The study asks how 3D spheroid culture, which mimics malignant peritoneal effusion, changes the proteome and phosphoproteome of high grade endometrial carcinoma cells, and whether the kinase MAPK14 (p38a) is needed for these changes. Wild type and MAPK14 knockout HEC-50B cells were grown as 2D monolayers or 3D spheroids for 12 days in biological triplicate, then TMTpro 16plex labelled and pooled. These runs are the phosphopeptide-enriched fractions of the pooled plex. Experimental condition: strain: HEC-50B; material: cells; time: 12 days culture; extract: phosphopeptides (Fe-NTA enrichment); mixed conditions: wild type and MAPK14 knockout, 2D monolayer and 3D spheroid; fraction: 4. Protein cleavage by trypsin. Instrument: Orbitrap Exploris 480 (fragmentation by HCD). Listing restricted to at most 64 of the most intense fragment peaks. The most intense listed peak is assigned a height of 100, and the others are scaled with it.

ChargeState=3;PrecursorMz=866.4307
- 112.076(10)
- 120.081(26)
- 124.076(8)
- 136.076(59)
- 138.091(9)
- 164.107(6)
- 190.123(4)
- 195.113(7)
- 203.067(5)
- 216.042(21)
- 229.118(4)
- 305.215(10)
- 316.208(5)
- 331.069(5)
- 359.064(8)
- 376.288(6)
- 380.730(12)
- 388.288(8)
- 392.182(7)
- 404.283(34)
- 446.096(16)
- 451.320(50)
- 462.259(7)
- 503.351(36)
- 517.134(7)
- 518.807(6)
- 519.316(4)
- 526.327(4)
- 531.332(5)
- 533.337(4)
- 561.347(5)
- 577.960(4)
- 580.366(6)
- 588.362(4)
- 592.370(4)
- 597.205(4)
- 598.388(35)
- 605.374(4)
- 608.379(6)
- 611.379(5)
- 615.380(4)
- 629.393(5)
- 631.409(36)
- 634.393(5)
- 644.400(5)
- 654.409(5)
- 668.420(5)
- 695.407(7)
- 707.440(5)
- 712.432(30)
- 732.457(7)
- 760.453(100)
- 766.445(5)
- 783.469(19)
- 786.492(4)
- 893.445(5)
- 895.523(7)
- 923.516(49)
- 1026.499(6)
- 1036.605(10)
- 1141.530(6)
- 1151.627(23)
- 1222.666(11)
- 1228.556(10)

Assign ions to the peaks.
y(1) +K[TMTpro] at 451.320, y(2) +F at 598.388, y(3) +N at 712.432, y(4) +A at 783.469, y(5) +Y[Phospho] at 1026.499, y(6) +D at 1141.530, y(7) +S at 1228.556, b(1) +[TMTpro]-V at 404.283, b(2) +V at 503.351, b(3) +Q at 631.409, b(4) +E at 760.453, b(5) +Y at 923.516, b(6) +I at 1036.605, b(7) +D at 1151.627, b(8) +A at 1222.666, y(3)-NH3 at 695.407, y(4)-NH3 at 766.445, a(1) at 376.288, a(4) at 732.457, a(5) at 895.523, internal SD at 203.067, internal ID at 229.118, internal DY[Phospho]-CO at 331.069, internal DY[Phospho] at 359.064, internal YID at 392.182, internal SDY[Phospho] at 446.096, internal SDY[Phospho]A at 517.134, imm(F) at 120.081, imm(Y) at 136.076, imm(Y(ph)) at 216.042, whole tag at 305.215

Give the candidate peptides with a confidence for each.
[TMTpro]-VVQEYIDAFSDY[Phospho]ANFK[TMTpro]
Confidence: 95%

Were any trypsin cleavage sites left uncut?
No, none.